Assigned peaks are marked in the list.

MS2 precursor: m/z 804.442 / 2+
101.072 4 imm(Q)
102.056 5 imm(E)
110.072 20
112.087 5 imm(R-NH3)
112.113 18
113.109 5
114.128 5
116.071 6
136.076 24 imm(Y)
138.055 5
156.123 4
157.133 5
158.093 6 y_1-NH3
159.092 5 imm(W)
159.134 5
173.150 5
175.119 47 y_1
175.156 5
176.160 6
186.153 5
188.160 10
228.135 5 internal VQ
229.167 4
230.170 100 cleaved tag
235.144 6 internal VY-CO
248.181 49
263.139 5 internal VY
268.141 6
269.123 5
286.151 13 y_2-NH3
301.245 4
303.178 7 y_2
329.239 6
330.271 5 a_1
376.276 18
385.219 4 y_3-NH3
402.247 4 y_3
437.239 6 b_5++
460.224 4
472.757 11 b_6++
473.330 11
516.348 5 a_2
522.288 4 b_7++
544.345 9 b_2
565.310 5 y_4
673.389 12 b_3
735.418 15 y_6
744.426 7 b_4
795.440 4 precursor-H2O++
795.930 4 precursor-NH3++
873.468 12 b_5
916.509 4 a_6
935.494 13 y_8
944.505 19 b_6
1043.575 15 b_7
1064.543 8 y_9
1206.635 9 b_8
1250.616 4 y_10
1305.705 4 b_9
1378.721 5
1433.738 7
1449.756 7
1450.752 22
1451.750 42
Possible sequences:
1. [TMT6plex]-KWEAEAVYVQR, moderate, 70%
2. K[TMT6plex]WEAEAVYVQR, very weak, 30%
These differ only in where the modification sits.
Protein: Zinc-alpha-2-glycoprotein (AZGP1, Q3ZCH5) | Residues: 164-174

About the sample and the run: Sampled organism(s): Bos taurus. The sample: material: serum. The digestion used trypsin. Data acquired on Q Exactive.